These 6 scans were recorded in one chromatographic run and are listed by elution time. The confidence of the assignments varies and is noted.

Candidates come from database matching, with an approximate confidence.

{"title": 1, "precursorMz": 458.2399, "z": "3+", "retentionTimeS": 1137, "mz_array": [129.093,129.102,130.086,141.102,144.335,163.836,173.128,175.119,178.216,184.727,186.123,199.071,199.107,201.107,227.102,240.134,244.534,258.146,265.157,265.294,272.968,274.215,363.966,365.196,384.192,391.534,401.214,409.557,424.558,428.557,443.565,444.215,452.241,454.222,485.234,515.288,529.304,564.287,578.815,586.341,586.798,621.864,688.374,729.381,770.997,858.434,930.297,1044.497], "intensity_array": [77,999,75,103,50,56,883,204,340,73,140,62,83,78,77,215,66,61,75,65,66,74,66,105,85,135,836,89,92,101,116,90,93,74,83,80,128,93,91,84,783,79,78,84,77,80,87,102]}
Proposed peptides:
1. TVKE[Carbamidomethyl]EAEKPER - weak
2. TVK[Carbamidomethyl]EEAEKPER - very weak
These differ only in where the modification sits.
Marked peaks (top candidate): 173.128 -> a2; 401.214 -> y3; 586.798 -> y9++; 175.119 -> y1; 391.534 -> y9+++; 529.304 -> y4; 365.196 -> y6++; 1044.497 -> y8; 452.241 -> prec-H2O+++; 424.558 -> y10+++; 384.192 -> y3-NH3; 729.381 -> y6; 199.107 -> internal PE-CO; 515.288 -> b4; 858.434 -> y7; 201.107 -> y3++; 227.102 -> internal PE; 265.157 -> y4++; 258.146 -> b4++

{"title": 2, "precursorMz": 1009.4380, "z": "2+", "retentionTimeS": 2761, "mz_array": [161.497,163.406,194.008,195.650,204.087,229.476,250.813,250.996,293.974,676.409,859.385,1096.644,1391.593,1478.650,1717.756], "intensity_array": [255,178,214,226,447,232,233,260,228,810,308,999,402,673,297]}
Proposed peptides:
1. GDQPAASGD[Dehydrated]SDDDEPPPLPR - very weak
2. GDQPAASGDSD[Dehydrated]DDEPPPLPR - very weak
3. GDQPAASGDSDD[Dehydrated]DEPPPLPR - very weak
4. GDQPAASGDSDDD[Dehydrated]EPPPLPR - very weak
These differ only in where the modification sits.
Marked peaks (top candidate): 676.409 -> y6; 1478.650 -> y14; 1391.593 -> y13; 859.385 -> y17++; 1717.756 -> y17

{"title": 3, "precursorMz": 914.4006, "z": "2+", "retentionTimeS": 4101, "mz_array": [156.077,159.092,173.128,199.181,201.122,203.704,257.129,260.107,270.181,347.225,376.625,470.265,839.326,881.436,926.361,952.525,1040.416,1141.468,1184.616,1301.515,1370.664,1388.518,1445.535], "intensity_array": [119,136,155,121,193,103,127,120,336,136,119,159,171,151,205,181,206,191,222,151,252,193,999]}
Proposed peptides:
1. VGLIGSC[Carbamidomethyl]TNSSYED[Dehydrated]MGR - very weak
2. VGLIGSC[Carbamidomethyl]TNSS[Dehydrated]YEDMGR - very weak
These differ only in where the modification sits.
Marked peaks (top candidate): 1445.535 -> y13; 270.181 -> b3; 1040.416 -> y9; 926.361 -> y8; 1388.518 -> y12; 1141.468 -> y10; 839.326 -> y7

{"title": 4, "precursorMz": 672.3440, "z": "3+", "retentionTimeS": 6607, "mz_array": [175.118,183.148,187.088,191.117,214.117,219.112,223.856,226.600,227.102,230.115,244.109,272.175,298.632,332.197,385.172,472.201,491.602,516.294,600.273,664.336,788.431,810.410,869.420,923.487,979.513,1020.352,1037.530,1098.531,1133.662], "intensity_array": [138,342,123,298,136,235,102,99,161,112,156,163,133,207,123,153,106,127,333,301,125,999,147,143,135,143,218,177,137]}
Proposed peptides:
1. AFLASPEYVNLPINGNGKQ[Ammonia-loss] - very weak
2. AFLASPEYVNLPIN[Ammonia-loss]GNGKQ - very weak
3. AFLASPEYVNLPINGN[Ammonia-loss]GKQ - very weak
These differ only in where the modification sits.
Marked peaks (top candidate): 810.410 -> y8; 600.273 -> y6; 191.117 -> a2; 219.112 -> b2; 1037.530 -> y10; 332.197 -> b3; 227.102 -> internal PE; 923.487 -> y9; 214.117 -> internal VN; 385.172 -> internal ASPE

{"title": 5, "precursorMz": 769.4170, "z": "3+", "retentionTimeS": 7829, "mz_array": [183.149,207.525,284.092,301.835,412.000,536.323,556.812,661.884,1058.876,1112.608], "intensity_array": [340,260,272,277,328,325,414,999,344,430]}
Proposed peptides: not identified

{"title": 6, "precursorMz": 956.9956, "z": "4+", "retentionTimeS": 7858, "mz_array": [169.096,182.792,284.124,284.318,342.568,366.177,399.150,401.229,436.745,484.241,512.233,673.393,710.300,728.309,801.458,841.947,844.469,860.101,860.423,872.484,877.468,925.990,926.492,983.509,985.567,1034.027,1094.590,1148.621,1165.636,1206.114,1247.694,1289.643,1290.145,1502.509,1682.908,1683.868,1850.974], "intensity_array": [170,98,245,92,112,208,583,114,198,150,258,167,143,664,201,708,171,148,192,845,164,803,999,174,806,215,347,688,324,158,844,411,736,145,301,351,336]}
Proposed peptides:
1. KGSITSVQAIYVPADDLTDPAPATTFAHLD[Dehydrated]ATTVLSR - very weak
2. KGSITSVQAIYVPADDLTDPAPATTFAHLDAT[Dehydrated]TVLSR - very weak
3. KGSITSVQAIYVPADDLTDPAPATTFAHLDATT[Dehydrated]VLSR - very weak
4. KGSITSVQAIYVPADDLTDPAPATTFAHLDATTVLS[Dehydrated]R - very weak
These differ only in where the modification sits.
Marked peaks (top candidate): 926.492 -> y18++ isotope; 872.484 -> b9; 1247.694 -> b12; 985.567 -> b10; 925.990 -> y18++; 1290.145 -> y25++ isotope; 841.947 -> y16++; 1148.621 -> b11; 399.150 -> internal PADD; 1289.643 -> y25++; 1094.590 -> y10; 1850.974 -> y18; 1165.636 -> y11; 1682.908 -> y16; 512.233 -> internal PADDL; 284.124 -> internal PAD; 1034.027 -> y20++; 801.458 -> b8; 436.745 -> b9++; 983.509 -> y19++; 844.469 -> y8; 169.096 -> b2-NH3; 673.393 -> b7; 877.468 -> y17++; 860.101 -> y25+++; 401.229 -> b8++

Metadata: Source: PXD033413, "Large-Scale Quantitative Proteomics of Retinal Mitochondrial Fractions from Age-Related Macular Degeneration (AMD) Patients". Sample from Homo sapiens. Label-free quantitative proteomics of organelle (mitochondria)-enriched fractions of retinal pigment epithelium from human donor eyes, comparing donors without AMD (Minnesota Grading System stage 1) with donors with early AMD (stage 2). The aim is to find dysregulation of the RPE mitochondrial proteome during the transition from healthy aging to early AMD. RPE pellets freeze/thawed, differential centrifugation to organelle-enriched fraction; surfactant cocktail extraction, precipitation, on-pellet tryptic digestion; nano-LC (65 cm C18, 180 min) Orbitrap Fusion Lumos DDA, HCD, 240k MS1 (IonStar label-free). Sample conditions: material: retinal pigment epithelium, organelle-enriched fraction; clinical group: no AMD (Minnesota Grading System stage 1). The sample was digested using trypsin. Instrument for these spectra: Orbitrap Fusion Lumos.